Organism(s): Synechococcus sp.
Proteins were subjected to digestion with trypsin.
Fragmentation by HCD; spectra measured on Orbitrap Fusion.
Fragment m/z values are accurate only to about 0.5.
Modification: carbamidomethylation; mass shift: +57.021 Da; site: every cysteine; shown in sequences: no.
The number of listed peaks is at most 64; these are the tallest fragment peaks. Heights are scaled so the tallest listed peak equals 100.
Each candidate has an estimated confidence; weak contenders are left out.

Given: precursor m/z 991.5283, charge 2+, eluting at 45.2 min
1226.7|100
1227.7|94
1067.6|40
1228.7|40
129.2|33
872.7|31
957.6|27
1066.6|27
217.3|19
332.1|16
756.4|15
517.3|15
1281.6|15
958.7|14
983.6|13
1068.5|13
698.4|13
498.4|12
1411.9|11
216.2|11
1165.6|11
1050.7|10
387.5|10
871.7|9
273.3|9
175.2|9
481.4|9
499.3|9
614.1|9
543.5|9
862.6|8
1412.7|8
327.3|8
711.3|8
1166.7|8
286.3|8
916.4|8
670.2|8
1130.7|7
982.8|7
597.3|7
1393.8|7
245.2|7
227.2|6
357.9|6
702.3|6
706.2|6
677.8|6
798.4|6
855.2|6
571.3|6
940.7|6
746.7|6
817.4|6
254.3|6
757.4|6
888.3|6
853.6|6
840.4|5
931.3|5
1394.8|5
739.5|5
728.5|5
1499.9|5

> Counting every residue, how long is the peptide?
18 residues long.

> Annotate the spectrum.
y1 175.2, y4-NH3 481.4, y4 498.4, a5 543.5, b5 571.3, y11++ 614.1, y6 698.4, a7 728.5, b7-NH3 739.5, b7 756.4, b7 isotope 757.4, b8 853.6, y8-NH3 940.7, y8 957.6, y8 isotope 958.7, precursor-H2O++ 982.8, y11 1226.7, y11 isotope 1227.7, y13-H2O 1393.8, y13 1411.9, y13 isotope 1412.7

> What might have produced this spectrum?
(-17.03)-QKPFSGKPGDCVSLPLLR
Confidence: 0.99

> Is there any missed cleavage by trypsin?
Missed sites: 0.

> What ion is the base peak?
You are looking at y11 at m/z 1226.7, which corresponds to the last 11 residues (PGDCVSLPLLR), charge 1+.